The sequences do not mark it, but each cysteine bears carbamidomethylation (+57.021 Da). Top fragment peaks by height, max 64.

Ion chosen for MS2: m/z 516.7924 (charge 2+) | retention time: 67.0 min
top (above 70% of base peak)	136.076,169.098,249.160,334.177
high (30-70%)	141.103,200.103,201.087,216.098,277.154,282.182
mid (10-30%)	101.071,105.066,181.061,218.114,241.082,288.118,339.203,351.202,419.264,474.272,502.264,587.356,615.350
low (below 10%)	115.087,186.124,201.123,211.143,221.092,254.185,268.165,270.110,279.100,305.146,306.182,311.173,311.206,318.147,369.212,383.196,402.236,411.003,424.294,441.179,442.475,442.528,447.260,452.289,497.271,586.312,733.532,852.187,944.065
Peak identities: 136.08 imm Y, 169.10 internal PA, 334.18 b3, 249.16 a2, 282.18 internal LPA, 277.15 b2, 216.10 internal SQ, 141.10 internal PA-CO, 200.10 y2-H2O, 201.09 y2-NH3, 101.07 imm Q, 419.26 a4, 615.35 b6, 587.36 a6, 288.12 y3-NH3, 218.11 y2, 339.20 internal GLPA, 447.26 b4, 268.17 internal GLP, 305.15 y3, 369.21 internal PALS, 306.18 a3, 221.09 internal YG, 201.12 internal LS, 586.31 y6, 497.27 internal PALSQ, 211.14 internal LP
Leading candidate: IYGLPALSQA
Chance of being right: 99%
Modified residues: none; Chemical formula: C48H77N11O14; Precursor error: +4.9 ppm; Bonds covered: 6 of 9; From protein: Uncharacterized protein (HMPREF9195_01512, A0AA87NTU1); Protein positions: 136-145; Termini: one end was not made by the enzyme; Residues the ladder does not order: I1-Y2, P5-A6, Q9-A10

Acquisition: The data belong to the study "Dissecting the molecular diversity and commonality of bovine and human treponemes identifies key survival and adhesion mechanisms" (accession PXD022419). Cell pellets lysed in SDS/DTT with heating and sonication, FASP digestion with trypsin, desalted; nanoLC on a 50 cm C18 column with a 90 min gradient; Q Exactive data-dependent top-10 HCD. Sample conditions: material: cell pellet. The sample was digested using trypsin. Data were collected on Q Exactive.